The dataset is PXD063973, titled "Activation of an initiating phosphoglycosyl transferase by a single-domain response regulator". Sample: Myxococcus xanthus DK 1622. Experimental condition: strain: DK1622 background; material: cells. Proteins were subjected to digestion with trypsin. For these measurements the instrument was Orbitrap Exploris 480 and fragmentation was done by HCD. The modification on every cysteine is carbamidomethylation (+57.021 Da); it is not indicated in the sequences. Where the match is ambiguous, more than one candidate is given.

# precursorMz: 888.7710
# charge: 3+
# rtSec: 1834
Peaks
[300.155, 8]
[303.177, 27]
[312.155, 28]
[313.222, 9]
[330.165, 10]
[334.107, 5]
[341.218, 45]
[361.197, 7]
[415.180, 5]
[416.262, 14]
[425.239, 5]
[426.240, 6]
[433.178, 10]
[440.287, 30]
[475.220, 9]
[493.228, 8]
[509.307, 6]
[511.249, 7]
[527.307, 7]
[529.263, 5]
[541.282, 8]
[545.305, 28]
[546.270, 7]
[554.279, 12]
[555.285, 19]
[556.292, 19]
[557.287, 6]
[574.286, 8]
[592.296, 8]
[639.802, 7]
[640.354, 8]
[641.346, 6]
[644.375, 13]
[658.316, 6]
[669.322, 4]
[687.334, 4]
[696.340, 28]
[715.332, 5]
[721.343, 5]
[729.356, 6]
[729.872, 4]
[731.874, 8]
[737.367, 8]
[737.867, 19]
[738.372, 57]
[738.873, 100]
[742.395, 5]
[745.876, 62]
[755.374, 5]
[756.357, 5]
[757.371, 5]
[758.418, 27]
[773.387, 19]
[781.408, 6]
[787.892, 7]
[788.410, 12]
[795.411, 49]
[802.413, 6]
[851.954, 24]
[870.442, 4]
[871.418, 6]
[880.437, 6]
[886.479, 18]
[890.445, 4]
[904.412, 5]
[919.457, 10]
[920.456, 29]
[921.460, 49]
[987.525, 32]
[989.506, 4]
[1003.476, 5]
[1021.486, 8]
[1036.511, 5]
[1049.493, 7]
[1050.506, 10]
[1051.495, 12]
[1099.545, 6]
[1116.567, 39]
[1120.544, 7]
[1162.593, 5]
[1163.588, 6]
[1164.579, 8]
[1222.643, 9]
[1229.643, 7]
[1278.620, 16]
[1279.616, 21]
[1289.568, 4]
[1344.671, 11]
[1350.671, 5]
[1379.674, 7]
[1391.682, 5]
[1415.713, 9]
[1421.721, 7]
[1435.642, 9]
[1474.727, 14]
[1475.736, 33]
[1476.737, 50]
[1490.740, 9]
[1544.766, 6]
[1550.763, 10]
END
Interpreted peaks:
mz,ion
303.177,y3
416.262,y4
545.305,y5
644.375,y6
758.418,y7
886.479,y8
987.525,y9
1116.567,y10
1229.643,y11
1344.671,y12
1415.713,y13
1544.766,y14
330.165,b3
493.228,b4
592.296,b5
721.343,b6
1021.486,b10
1120.544,b11
1435.642,b14
1099.545,y10-NH3
312.155,b3-H2O
475.220,b4-H2O
574.286,b5-H2O
904.412,b9-H2O
1003.476,b10-H2O
300.155,VEA internal
415.180,VEAD internal
Ranked matches:
- ESLYVEGSGVVEADIETQNVEIAGR - firm, 99%
Modified residues: none | Elemental formula: C113H182N30O44 | Intensity explained: 26% | From protein: Bactofilin BacO (bacO, Q1D3H1) | Taxon: Myxococcus xanthus | Order not fixed by the main ion series: E1-L3, G7-V10, A23-R25